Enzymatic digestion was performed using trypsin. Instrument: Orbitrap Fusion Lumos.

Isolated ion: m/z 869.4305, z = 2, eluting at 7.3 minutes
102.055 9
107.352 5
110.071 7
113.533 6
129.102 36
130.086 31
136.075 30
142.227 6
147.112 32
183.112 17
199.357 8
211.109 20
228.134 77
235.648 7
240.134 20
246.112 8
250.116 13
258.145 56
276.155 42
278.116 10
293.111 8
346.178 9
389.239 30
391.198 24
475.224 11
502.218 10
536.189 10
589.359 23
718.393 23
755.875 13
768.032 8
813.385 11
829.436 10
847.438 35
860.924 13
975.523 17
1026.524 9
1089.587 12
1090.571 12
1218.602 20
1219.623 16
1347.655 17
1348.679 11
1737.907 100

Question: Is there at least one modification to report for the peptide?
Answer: Modifications to report: none.

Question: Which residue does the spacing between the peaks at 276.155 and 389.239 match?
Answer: The residue matching the gap of 113.084 is leucine or isoleucine (L/I), residue mass 113.084.

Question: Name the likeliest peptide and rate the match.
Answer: LNYEENKEESLLEK
Est. probability: 99%

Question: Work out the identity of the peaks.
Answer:
147.112 → y1
276.155 → y2
389.239 → y3
589.359 → y5
718.393 → y6
847.438 → y7
975.523 → y8
1089.587 → y9
1218.602 → y10
1347.655 → y11
755.875 → y12 2+
228.134 → b2
391.198 → b3
129.102 → y1-H2O
130.086 → y1-NH3
258.145 → y2-H2O
829.436 → y7-H2O
211.109 → b2-NH3
502.218 → b8-NH3 2+
860.924 → parent-NH3 2+
293.111 → internal-YE
102.055 → imm(E)
136.075 → imm(Y)

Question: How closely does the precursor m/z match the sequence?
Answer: Computed m/z 869.4307, giving -0.2 ppm error.

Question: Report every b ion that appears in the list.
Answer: b2 and b3.

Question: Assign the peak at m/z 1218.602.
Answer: Peak at m/z 1218.602, assigned y10: the last 10 residues (ENKEESLLEK), charge 1+.